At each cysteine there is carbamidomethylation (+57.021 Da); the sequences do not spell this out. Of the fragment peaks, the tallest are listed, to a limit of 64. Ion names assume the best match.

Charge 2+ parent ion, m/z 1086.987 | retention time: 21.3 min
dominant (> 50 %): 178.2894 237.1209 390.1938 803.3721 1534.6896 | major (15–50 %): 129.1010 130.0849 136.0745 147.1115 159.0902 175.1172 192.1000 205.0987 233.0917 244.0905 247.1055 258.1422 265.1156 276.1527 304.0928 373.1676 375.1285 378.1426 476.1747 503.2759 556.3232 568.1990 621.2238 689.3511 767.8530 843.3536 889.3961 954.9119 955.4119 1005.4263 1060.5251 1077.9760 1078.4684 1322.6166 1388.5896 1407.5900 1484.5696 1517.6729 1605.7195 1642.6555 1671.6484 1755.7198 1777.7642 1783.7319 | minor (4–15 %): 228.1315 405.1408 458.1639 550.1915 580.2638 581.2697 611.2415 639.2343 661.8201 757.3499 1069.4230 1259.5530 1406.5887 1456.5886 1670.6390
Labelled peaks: 147.1115 y1, 276.1527 y2, 390.1938 y3, 503.2759 y4, 689.3511 y5, 1060.5251 y8, 1322.6166 y10, 661.8201 y10^2, 1534.6896 y12, 767.8530 y12^2, 1605.7195 y13, 803.3721 y13^2, 1777.7642 y15, 889.3961 y15^2, 954.9119 y16^2, 1005.4263 y17^2, 265.1156 b2, 568.1990 b5, 639.2343 b6, 1484.5696 b13, 1670.6390 b14, 1783.7319 b15, 129.1010 y1-H2O, 130.0849 y1-NH3, 258.1422 y2-H2O, 373.1676 y3-NH3, 1517.6729 y12-NH3, 247.1055 b2-H2O, 378.1426 b3-H2O, 550.1915 b5-H2O, 621.2238 b6-H2O, 237.1209 a2, 611.2415 a6, 1456.5886 a13, 1077.9760 precursor-H2O^2, 1078.4684 precursor-NH3^2, 205.0987 int TM-CO, 228.1315 int LN, 233.0917 int TM, 244.0905 int NE, 304.0928 int MGD, 375.1285 int MGDA, 405.1408 int TMGD, 136.0745 Y immonium, 159.0902 W immonium, 955.4119 y16^2 M+1, 1671.6484 b14 M+1
Match: YTMGDAPDFDRSQWLNEK
Conf.: 99%
Matched intensity: 80%; Cleavages seen: 12 of 17; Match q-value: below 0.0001; Residues the ladder does not order: G4-D5, P7-D8, F9-D10, R11-Q13

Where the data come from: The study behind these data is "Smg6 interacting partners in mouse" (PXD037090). The specimen is from Mus musculus. The peptides result from digestion with trypsin. The fragmentation method was HCD, and the measurements were made on LTQ Orbitrap Elite.